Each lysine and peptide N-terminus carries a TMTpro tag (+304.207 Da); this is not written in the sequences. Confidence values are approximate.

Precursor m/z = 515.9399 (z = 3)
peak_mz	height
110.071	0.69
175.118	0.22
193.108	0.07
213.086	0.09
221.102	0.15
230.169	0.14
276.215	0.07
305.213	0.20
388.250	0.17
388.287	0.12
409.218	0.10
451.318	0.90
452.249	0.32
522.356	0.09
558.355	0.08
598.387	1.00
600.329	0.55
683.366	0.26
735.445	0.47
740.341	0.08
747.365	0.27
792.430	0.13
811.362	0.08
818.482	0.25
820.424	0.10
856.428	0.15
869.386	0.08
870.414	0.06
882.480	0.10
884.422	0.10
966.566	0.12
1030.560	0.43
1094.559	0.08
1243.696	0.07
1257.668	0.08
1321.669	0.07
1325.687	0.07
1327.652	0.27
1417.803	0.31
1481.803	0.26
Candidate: M(ox)PDM(ox)HFK
Posterior probability: 0.99
Modifications: oxidation on M1 and oxidation on M4 | Chemical formula: C56[13C]14H110N12[15N]4O18S2 | Calculated monoisotopic mass: 1544.7977 Da | Mass error: +0.1 ppm | Bonds covered: 5 of 6 | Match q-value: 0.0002 | Taxon: Mus musculus | Order taken from the database: P2-D3
Assigned peaks: {"y1": 451.318, "y2": 598.387, "y3": 735.445, "y4": 882.480, "y6": 1094.559, "b1": 452.249, "b4": 811.362, "y4-CH4SO": 818.482, "y6-CH4SO": 1030.560, "b3-CH4SO": 600.329, "b4-CH4SO": 747.365, "b5-CH4SO": 884.422, "int(PD)": 213.086, "immonium H": 110.071, "whole tag": 305.213}

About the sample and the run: This sample is of Mus musculus origin. Experimental condition: strain: C57BL/6J; genotype: wild type; mixed in run: ages 6, 15, 24 and 30 months. For digestion, trypsin was used. Spectra were acquired on Orbitrap Fusion Lumos.